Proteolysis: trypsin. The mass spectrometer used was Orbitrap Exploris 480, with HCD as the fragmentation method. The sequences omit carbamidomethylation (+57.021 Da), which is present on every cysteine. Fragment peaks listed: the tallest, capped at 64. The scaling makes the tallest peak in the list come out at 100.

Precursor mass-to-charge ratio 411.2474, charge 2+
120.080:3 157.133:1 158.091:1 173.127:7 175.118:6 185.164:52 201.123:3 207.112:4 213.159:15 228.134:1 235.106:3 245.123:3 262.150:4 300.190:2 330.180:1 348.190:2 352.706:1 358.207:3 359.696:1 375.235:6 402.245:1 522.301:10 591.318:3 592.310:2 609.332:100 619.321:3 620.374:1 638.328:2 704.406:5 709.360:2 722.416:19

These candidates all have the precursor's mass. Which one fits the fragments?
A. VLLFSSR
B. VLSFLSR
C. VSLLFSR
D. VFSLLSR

Pick B, VLSFLSR.

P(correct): 99%
Annotated peaks: 120.08 -> imm F, 158.09 -> y1-NH3, 173.13 -> int(LS-CO), 175.12 -> y1, 185.16 -> a2, 201.12 -> int(LS), 207.11 -> int(SF-CO), 213.16 -> b2, 235.11 -> int(SF), 245.12 -> y2-NH3, 262.15 -> y2, 300.19 -> b3, 330.18 -> int(LSF-H2O), 348.19 -> int(LSF), 352.71 -> y6-H2O(2+), 358.21 -> y3-NH3, 375.24 -> y3, 522.30 -> y4, 591.32 -> y5-H2O, 592.31 -> y5-NH3, 609.33 -> y5, 704.41 -> y6-H2O, 722.42 -> y6